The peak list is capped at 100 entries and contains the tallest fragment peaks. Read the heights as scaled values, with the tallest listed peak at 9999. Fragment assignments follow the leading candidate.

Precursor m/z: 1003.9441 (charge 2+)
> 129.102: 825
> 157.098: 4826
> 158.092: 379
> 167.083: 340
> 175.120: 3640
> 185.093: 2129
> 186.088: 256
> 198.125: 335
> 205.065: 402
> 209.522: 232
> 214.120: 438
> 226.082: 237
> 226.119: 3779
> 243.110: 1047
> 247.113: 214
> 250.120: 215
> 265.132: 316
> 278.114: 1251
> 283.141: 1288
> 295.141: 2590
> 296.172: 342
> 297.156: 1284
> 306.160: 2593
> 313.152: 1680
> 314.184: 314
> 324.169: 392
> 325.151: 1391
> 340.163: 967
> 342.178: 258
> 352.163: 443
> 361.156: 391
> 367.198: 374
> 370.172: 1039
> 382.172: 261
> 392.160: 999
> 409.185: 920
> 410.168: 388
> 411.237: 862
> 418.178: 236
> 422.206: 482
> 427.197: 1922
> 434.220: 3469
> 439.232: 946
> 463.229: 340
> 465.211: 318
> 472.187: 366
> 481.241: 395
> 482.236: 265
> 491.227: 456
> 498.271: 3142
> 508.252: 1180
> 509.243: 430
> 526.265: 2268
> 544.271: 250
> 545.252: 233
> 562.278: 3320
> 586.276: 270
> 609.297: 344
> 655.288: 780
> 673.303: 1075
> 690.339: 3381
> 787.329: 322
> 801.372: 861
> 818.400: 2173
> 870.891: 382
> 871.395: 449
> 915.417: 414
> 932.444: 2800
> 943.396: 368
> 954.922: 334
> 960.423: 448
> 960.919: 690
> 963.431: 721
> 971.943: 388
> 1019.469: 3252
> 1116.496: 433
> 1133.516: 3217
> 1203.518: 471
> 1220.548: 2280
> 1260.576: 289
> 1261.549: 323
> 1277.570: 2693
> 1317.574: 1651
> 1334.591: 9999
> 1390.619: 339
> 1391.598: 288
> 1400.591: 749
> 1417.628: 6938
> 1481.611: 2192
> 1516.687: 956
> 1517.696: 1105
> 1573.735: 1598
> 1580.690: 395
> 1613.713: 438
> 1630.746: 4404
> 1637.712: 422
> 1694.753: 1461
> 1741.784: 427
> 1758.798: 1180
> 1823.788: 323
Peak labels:
a2 157.10
y1-NH3 158.09
b2-H2O 167.08
y1 175.12
b2 185.09
internal-QG 186.09
internal-PQ-CO 198.13
internal-M[+15.9949]G 205.07
internal-GGV 214.12
internal-PQ 226.12
internal-NQ 243.11
internal-VM[+15.9949] 247.11
internal-PQG 283.14
b3-H2O 295.14
y2 306.16
b3 313.15
internal-PQGG 340.16
a4 342.18
b4-H2O 352.16
internal-GGVM[+15.9949] 361.16
b4 370.17
b5-H2O 409.19
b5-NH3 410.17
b5 427.20
y3 434.22
internal-PQGGV 439.23
a6 498.27
b6-H2O 508.25
b6-NH3 509.24
b6 526.27
y4-H2O 544.27
y4-NH3 545.25
y4 562.28
b7-CH4SO 609.30
b7-H2O 655.29
b7 673.30
y5 690.34
b9 787.33
y6-NH3 801.37
y6 818.40
y7-NH3 915.42
y7 932.44
y18²⁺ 960.42
y18²⁺ isotope 960.92
parent-CH4SO²⁺ 971.94
y8 1019.47
y9-NH3 1116.50
y9 1133.52
y10-NH3 1203.52
y10 1220.55
y11 1277.57
b14 1317.57
y12 1334.59
y13-CH4SO 1417.63
y13 1481.61
y14 1580.69
y16-CH4SO 1630.75
y15 1637.71
y16 1694.75
y17-CH4SO 1758.80
Candidate: SPQGGVM[+15.9949]GGSNSNQQQQMR
Assignment confidence: firm
PTMs: oxidation on M7 | Monoisotopic mass: 2005.8694 Da | Bonds covered: 18 of 18 | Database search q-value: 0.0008 | Neutral mass: 2005.874 Da | Peptide ends: one end was not made by the enzyme | Stretches of unproven order: none

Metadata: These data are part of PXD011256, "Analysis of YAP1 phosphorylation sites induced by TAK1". Sample: Homo sapiens. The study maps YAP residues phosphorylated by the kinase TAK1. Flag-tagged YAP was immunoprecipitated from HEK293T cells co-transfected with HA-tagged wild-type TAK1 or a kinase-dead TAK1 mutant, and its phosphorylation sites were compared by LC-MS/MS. Recorded for this sample: strain: HEK293T; material: cells; genotype: Flag-YAP with HA-TAK1 kinase-dead overexpression; extract: anti-Flag immunoprecipitate (YAP). Enzyme: trypsin. Peptides were fragmented with HCD and the spectra were recorded on LTQ Orbitrap Elite.